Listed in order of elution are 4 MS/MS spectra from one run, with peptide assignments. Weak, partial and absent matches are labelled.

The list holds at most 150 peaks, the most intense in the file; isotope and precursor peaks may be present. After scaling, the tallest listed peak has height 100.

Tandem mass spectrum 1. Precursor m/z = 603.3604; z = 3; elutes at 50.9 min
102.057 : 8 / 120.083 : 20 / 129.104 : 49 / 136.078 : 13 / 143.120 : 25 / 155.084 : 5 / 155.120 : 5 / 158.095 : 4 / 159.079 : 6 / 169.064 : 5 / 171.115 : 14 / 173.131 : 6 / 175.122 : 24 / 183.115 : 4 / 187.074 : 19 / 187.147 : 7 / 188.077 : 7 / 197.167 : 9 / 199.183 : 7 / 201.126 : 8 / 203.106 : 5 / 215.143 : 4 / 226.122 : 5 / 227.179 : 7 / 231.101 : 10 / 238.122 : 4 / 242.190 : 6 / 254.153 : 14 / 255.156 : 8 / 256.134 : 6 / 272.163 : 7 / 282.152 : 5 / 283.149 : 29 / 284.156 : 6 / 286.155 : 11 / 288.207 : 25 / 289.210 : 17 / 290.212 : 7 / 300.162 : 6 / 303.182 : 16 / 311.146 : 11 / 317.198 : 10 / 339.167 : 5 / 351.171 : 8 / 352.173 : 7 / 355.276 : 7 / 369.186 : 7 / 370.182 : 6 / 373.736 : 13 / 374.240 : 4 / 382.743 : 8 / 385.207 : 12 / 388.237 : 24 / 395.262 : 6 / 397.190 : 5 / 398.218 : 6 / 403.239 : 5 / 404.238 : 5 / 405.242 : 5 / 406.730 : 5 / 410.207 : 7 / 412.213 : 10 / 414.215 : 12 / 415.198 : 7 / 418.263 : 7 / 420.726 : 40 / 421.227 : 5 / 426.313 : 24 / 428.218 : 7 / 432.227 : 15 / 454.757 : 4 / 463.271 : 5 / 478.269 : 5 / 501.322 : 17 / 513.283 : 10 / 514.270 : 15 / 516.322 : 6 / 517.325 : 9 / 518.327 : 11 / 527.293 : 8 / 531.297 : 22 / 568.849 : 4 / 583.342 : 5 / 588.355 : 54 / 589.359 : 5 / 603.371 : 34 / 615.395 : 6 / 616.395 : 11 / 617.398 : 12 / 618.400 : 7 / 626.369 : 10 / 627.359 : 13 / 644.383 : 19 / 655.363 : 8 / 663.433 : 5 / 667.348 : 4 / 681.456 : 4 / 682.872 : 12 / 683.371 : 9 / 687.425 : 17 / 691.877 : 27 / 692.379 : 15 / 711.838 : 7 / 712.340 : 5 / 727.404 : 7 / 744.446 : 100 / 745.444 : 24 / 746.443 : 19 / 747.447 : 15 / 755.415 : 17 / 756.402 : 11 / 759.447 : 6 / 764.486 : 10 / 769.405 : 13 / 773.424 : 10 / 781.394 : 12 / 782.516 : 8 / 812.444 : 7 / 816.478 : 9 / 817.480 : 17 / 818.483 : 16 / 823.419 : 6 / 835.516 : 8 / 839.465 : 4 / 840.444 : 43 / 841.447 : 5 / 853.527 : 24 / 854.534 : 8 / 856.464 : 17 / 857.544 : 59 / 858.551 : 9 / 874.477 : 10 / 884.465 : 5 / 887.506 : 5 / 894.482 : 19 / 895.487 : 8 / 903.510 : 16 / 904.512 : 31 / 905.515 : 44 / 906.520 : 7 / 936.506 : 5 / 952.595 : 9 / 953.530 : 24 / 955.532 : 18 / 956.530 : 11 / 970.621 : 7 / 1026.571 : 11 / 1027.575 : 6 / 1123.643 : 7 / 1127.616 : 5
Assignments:
- y13++, 691.88
- b4+, 426.31
- y1+, 175.12
- b9+, 853.53
- y4+, 531.30
- y5+, 644.38
- y8+, 955.53
- y6-H2O+, 755.42
- y7+, 856.46
- b16++, 817.48
- y2+, 303.18
- y4-NH3+, 514.27
- y13++ isotope, 692.38
- y3+, 432.23
- internal AVT(-18.01), 254.15
- y5-NH3+, 627.36
- y13-H2O++, 682.87
- y3-H2O+, 414.22
- y2-NH3+, 286.16
- y8+ isotope, 956.53
- y6-NH3+, 756.40
- y9+, 1026.57
- b11++, 518.33
- y4-H2O+, 513.28
- y6+, 773.42
- y5-H2O+, 626.37
- b10+, 952.60
- y13-H2O++ isotope, 683.37
- internal PGTTAV, 527.29
- b9+ isotope, 854.53
- b8-H2O++, 382.74
- b9-H2O+, 835.52
- imm. E, 102.06
- y3-NH3+, 415.20
- internal PGTTA, 428.22
- y14++, 727.40
- b3+, 355.28
- b9-H2O++, 418.26
- internal TAV, 272.16
- y9+ isotope, 1027.58
- internal PGT, 256.13
- b2+, 242.19
- y8++, 478.27
- y10+, 1127.62
- internal APG, 226.12
- b7-H2O+, 663.43
- internal PGT-H2O, 238.12
- y1-NH3+, 158.10
Likeliest peptide: KLLAPGTTAVT(-18.01)ELVEQR, 0.85 / none of these, 0.15

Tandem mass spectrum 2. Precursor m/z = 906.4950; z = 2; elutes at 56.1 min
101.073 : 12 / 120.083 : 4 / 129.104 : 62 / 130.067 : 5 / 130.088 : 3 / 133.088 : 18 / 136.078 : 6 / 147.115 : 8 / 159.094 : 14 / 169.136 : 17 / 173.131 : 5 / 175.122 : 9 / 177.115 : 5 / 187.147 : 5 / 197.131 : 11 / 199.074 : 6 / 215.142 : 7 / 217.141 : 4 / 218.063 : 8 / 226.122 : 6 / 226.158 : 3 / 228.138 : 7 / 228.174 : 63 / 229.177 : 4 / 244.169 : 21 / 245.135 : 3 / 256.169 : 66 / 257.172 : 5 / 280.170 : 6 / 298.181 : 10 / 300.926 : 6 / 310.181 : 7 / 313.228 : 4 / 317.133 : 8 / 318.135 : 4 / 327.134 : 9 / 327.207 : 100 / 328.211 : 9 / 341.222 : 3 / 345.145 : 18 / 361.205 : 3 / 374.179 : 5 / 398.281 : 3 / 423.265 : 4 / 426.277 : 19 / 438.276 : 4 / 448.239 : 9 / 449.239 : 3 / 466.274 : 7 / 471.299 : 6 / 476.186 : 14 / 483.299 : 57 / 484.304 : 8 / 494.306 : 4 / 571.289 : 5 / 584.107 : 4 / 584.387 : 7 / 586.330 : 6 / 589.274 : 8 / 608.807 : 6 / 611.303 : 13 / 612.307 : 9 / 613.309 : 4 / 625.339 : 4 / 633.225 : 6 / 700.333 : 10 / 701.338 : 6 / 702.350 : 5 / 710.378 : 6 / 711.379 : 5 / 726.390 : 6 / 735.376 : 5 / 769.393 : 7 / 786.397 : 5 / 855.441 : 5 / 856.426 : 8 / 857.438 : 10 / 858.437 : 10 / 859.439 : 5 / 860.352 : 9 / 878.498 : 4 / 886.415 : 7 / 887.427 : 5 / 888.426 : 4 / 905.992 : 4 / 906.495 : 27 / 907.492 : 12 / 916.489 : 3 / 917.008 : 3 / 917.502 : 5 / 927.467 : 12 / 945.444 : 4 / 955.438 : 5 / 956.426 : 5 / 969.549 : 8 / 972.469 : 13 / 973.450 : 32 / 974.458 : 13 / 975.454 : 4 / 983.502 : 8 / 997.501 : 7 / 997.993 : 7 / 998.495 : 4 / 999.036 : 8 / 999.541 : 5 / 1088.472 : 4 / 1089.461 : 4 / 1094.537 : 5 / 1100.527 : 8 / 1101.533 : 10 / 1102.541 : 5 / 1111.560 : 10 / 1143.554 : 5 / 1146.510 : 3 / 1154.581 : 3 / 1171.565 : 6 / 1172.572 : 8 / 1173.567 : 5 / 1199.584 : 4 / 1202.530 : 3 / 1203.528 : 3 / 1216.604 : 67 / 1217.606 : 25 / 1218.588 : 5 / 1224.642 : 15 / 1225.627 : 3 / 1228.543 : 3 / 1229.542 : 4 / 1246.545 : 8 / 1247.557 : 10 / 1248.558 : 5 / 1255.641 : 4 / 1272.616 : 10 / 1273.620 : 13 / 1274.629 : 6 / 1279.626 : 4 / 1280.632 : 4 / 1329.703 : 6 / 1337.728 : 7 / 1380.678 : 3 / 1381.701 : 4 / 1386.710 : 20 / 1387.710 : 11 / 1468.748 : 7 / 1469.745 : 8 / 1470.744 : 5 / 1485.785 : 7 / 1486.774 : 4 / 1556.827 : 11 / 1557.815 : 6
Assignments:
- b3+, 327.21
- y11+, 1216.60
- b2+, 256.17
- a2+, 228.17
- a1+, 129.10
- b5+, 483.30
- p++, 906.50
- y11+ isotope, 1217.61
- y2+, 244.17
- y13+, 1386.71
- b4+, 426.28
- y13+ isotope, 1387.71
- y15+, 1556.83
- y10-H2O+, 1101.53
- internal LPS, 298.18
- b3+ isotope, 328.21
- y1+, 147.12
- b5+ isotope, 484.30
- y14-NH3+ isotope, 1469.75
- y14+, 1485.79
- y14-NH3+, 1468.75
- y5+, 584.39
- internal LN, 228.14
- y11++, 608.81
- internal LPS-H2O, 280.17
- y4+, 471.30
- internal PSDSMD, 633.23
- y10-H2O+ isotope, 1102.54
- y14-NH3+ 2nd isotope, 1470.74
- b2+ isotope, 257.17
- y11-NH3+, 1199.58
- a2+ isotope, 229.18
- internal LNIP, 438.28
- y1-NH3+, 130.09
- a4+, 398.28
- internal LNI, 341.22
- y2-H2O+, 226.16
Likeliest peptide: (+57.02)-VVAVGLPSDSMDLNIPK, 0.70 / none of these, 0.30

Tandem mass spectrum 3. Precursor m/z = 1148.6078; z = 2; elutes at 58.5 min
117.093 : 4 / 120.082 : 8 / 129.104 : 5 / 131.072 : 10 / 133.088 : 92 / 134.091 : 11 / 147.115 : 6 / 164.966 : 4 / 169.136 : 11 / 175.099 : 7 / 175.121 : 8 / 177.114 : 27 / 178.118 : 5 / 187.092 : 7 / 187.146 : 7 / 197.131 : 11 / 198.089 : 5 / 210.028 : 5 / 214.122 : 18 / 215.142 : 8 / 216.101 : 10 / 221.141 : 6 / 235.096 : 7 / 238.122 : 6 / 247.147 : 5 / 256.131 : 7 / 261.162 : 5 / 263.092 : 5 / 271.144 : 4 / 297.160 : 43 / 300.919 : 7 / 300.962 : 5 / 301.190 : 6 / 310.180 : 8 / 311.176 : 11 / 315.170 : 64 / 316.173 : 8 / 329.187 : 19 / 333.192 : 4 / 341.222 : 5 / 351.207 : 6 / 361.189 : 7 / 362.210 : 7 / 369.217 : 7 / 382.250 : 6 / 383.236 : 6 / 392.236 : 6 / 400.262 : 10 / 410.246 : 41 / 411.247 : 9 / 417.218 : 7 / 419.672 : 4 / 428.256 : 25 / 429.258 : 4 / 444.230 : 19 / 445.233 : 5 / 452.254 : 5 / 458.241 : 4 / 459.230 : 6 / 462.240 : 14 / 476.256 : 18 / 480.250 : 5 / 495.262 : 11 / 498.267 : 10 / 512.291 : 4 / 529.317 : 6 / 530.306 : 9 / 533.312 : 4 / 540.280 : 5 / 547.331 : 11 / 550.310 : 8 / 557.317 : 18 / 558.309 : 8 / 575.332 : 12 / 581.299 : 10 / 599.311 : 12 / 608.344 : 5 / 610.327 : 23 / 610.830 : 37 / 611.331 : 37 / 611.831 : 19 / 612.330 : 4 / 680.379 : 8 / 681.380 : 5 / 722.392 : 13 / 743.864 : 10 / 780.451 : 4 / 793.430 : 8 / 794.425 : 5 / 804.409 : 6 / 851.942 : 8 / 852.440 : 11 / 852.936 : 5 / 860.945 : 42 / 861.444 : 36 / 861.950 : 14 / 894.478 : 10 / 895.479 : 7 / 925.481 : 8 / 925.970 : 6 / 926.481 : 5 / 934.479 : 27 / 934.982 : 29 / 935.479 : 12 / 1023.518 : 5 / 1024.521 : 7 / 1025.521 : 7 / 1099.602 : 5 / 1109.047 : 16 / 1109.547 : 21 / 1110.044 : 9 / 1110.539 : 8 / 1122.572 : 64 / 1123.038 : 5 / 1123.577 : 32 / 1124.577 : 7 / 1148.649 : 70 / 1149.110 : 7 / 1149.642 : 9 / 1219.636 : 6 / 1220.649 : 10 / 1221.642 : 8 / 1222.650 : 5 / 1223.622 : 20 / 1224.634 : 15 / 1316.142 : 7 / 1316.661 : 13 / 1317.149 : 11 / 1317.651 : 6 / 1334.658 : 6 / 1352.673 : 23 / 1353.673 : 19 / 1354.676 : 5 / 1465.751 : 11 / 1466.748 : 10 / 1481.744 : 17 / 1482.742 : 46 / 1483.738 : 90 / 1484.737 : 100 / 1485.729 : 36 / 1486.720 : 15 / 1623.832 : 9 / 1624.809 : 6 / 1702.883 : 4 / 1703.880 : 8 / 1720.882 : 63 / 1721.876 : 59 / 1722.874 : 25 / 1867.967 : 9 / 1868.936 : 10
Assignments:
- y10+, 1122.57
- b3+, 315.17
- y16+, 1720.88
- y16+ isotope, 1721.88
- b3-H2O+, 297.16
- y16++, 860.95
- b4-H2O+, 410.25
- y16++ isotope, 861.44
- y10+ isotope, 1123.58
- y17++ isotope, 934.98
- y17++, 934.48
- y16+ 2nd isotope, 1722.87
- b4+, 428.26
- y12+, 1352.67
- y11+, 1223.62
- y12+ isotope, 1353.67
- internal NTI, 329.19
- internal NTIF, 476.26
- b2+, 214.12
- b5-H2O+, 557.32
- y11+ isotope, 1224.63
- y16++ 2nd isotope, 861.95
- internal LGQY, 462.24
- y6+, 722.39
- internal PGTIET, 599.31
- b5+, 575.33
- y17++ 2nd isotope, 935.48
- internal TI-H2O, 197.13
- internal NTI-H2O, 311.18
- y4+, 495.26
- a5+, 547.33
- y13+, 1465.75
- y16-H2O++ isotope, 852.44
- y8+, 894.48
- a4+, 400.26
- internal NT, 216.10
- y13+ isotope, 1466.75
- y17+, 1867.97
- b4-H2O+ isotope, 411.25
- y15+, 1623.83
- y7+, 793.43
- y16-H2O++, 851.94
- imm. F, 120.08
- y2+, 310.18
- internal TI, 215.14
- b3+ isotope, 316.17
- y16-H2O+ isotope, 1703.88
- y17-H2O++, 925.48
- y9+, 1025.52
- y10+ 2nd isotope, 1124.58
- internal PGTI, 369.22
- internal TIF, 362.21
- y8+ isotope, 895.48
- internal TI-CO, 187.15
- internal PGT, 256.13
- internal PGT-H2O, 238.12
- y1+, 147.12
- y17-NH3++, 925.97
- y12-H2O+, 1334.66
- y16-H2O++ 2nd isotope, 852.94
- y12+ 2nd isotope, 1354.68
- internal IF, 261.16
- internal NT-H2O, 198.09
- internal TIET, 445.23
- y5+, 608.34
- y1-H2O+, 129.10
- y16-H2O+, 1702.88
- b4+ isotope, 429.26
Likeliest peptide: VNTIFPGTIETPMTANLGQYK as its M+1 isotope, 0.99

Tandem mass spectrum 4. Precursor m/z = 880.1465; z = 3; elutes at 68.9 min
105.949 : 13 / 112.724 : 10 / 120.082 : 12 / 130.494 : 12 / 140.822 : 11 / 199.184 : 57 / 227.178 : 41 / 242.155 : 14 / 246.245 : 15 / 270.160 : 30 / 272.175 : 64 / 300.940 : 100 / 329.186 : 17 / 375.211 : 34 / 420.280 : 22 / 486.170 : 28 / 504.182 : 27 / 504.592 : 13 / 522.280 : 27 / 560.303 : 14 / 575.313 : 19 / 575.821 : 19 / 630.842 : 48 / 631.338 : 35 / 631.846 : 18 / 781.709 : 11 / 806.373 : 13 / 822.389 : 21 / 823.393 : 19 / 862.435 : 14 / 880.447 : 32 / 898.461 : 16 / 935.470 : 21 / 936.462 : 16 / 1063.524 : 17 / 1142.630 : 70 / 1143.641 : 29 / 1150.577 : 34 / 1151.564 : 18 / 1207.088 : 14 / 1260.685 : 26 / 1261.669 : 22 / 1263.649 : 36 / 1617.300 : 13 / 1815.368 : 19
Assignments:
- a2+, 199.18
- b11++, 630.84
- b2+, 227.18
- y11+, 1263.65
- b11++ isotope, 631.34
- y10+, 1150.58
- y3+, 375.21
- y4+, 522.28
- b11+, 1260.69
- y8+, 935.47
- y7+, 822.39
- y7+ isotope, 823.39
- b11++ 2nd isotope, 631.85
- internal LSQ, 329.19
- y9+, 1063.52
- imm. F, 120.08
Likeliest peptide: IILDPHTEVNQILSQINADFPMK as its M+2 isotope, 0.90

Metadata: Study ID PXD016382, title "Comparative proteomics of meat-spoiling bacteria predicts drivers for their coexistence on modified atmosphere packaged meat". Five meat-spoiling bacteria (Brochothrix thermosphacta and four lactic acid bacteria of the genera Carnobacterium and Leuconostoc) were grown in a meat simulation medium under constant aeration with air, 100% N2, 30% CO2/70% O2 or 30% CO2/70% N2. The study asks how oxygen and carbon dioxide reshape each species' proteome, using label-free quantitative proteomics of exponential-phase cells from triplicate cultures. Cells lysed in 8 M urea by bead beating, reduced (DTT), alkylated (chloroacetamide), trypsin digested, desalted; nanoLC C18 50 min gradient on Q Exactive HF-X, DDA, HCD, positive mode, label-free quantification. Sample details: material: bacterial cells; medium: meat simulation medium; time: exponential growth phase. The proteins were cleaved with trypsin. For these measurements the instrument was Q Exactive HF-X and fragmentation was done by HCD.